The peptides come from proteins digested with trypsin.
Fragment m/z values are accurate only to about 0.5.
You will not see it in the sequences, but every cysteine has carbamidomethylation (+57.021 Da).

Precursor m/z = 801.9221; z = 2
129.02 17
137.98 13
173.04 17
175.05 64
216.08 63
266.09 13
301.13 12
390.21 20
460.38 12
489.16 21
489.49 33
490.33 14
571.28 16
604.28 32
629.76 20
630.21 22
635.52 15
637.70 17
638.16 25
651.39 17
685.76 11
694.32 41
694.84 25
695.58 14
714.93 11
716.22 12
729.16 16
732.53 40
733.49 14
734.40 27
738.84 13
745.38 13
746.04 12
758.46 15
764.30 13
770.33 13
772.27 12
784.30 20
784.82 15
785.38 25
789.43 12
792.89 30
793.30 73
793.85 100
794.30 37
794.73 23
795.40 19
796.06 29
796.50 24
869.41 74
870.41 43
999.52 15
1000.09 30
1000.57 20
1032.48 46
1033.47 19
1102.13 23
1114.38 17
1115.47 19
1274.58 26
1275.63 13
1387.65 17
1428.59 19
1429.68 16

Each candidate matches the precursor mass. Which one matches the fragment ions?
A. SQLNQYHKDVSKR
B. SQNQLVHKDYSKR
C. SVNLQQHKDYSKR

A = SQLNQYHKDVSKR.

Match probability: 99%
Peak assignments: [(175.05, "y1"), (390.21, "y3"), (489.16, "y4"), (604.28, "y5"), (732.53, "y6"), (869.41, "y7"), (1032.48, "y8"), (1274.58, "y10"), (637.70, "y10^2"), (1387.65, "y11"), (694.32, "y11^2"), (758.46, "y12^2"), (216.08, "b2"), (571.28, "b5"), (734.40, "b6"), (999.52, "b8"), (1114.38, "b9"), (1428.59, "b12"), (714.93, "b12^2"), (716.22, "b6-H2O"), (301.13, "a3"), (792.89, "parent-H2O^2"), (793.85, "parent-NH3^2"), (733.49, "y6 13C"), (870.41, "y7 13C"), (1033.47, "y8 13C"), (1275.63, "y10 13C"), (1429.68, "b12 13C")]